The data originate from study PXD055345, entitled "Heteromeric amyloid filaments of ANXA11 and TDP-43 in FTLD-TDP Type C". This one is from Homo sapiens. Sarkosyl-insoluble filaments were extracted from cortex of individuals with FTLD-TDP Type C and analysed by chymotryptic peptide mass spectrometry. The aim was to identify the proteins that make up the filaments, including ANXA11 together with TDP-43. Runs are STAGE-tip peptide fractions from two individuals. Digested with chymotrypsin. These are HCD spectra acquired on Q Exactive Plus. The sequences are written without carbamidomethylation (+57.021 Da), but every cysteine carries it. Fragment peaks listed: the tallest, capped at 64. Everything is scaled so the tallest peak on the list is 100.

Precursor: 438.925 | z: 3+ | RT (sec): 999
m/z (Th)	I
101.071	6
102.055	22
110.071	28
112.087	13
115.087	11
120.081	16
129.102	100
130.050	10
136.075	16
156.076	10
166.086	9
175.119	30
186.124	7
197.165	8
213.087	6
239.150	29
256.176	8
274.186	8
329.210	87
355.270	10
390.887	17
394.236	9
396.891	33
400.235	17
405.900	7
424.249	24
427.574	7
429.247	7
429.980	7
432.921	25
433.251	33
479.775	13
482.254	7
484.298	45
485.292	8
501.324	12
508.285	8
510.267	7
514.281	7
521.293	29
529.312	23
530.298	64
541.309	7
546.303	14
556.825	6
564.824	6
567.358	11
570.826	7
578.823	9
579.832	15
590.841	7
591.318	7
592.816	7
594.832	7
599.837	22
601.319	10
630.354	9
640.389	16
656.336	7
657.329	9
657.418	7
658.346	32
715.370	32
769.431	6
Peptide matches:
#1 VRTTAEGVARVR (almost certain, 99%)
PTMs: none
Calculated monoisotopic mass: 1313.7528 Da
Matched intensity: 55%
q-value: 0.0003
Protein's organism: Homo sapiens
Specificity: one end was not made by the enzyme
Order taken from the database: A9-R10
Peak labels: 102.06 (imm E); 112.09 (imm R-NH3); 120.08 (b2-NH3^2+); 175.12 (y1); 239.15 (b2-NH3); 256.18 (b2); 274.19 (y2); 329.21 (y6^2+); 405.90 (y11^3+); 429.25 (y8^2+); 432.92 (parent-H2O^3+); 433.25 (parent-NH3^3+); 479.78 (y9^2+); 484.30 (y4-NH3); 501.32 (y4); 521.29 (b10^2+); 529.31 (b5); 530.30 (y10^2+); 570.83 (b11^2+); 599.84 (y11-NH3^2+); 630.35 (a6); 640.39 (y6-NH3); 657.42 (y6); 658.35 (b6); 715.37 (b7); 769.43 (y7-NH3)